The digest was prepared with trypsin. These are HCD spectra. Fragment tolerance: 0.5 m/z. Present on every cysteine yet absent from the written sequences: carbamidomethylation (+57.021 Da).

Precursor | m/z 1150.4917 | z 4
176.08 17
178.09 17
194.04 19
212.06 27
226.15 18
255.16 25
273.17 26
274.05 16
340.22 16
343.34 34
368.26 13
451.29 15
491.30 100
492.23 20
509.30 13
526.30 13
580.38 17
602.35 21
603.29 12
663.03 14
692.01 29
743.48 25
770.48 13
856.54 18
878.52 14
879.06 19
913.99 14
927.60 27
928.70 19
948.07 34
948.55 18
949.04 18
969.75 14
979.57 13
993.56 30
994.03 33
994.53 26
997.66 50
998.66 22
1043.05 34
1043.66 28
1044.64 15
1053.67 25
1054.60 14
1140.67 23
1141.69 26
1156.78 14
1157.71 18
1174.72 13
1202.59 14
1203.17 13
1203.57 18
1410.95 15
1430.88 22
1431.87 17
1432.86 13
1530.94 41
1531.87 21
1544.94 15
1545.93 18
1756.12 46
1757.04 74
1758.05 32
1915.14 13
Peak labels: -
What it could be: no confident match
Precursor neutral mass: 4597.938 Da